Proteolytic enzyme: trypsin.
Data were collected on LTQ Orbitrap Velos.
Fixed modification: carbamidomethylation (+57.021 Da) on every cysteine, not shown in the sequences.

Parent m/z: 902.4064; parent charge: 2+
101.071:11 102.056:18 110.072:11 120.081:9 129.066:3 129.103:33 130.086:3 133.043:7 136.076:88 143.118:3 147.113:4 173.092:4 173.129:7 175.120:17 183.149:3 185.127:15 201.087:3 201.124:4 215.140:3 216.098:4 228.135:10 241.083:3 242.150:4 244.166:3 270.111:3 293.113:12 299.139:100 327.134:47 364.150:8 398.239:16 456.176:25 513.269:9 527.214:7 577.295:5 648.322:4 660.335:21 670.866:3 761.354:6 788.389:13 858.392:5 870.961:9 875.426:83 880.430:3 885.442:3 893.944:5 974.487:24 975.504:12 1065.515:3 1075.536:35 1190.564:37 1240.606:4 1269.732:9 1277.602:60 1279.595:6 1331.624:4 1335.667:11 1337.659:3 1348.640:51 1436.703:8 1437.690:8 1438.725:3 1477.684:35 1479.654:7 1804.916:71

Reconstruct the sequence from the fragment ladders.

The precursor is at m/z 902.4064, its charge is 2+, and its neutral mass is 1802.798 Da.

We read the y series from the C-terminus, starting from water plus a proton (19.018):
y1 185.127: +166.109 = R(+10.01)
y3 398.239: +213.112 = possibly G + R, or N + V (order not shown)
y4 513.269: +115.030 = D
y5 660.335: +147.066 = F
y6 788.389: +128.054 = Q
y7 875.426: +87.037 = S
y8 974.487: +99.061 = V
y9 1075.536: +101.049 = T
y10 1190.564: +115.028 = D
y11 1277.602: +87.038 = S
y12 1348.640: +71.038 = A
y13 1477.684: +129.044 = E
The whole peptide (MH+) lies 326.12 above the last y ion, matching maybe Y + Y

b series, read from the N-terminus, starting from a proton (1.007):
b2 327.134: +326.127 = maybe Y + Y
b3 456.176: +129.042 = E
b4 527.214: +71.038 = A

Sequence with mass gaps: [326.127]EASDTVSQFD[213.112]R(+10).

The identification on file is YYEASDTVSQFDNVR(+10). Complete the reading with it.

- YY: calculated 326.127, observed 326.127
- NV: calculated 213.111, observed 213.112
Whole peptide: calculated 1802.799 Da, measured 1802.798.

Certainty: 99%
Peak annotations:
101.071 → immonium Q
102.056 → immonium E
120.081 → immonium F
136.076 → immonium Y
173.092 → int(EA-CO)
173.129 → int(TV-CO)
185.127 → y1
201.087 → int(EA)
201.124 → int(TV)
216.098 → int(SQ)
293.113 → int(YE)
299.139 → a2
327.134 → b2
364.150 → int(YEA)
398.239 → y3
456.176 → b3
513.269 → y4
527.214 → b4
660.335 → y5
788.389 → y6
858.392 → y7-NH3
875.426 → y7
974.487 → y8
1075.536 → y9
1190.564 → y10
1277.602 → y11
1348.640 → y12
1477.684 → y13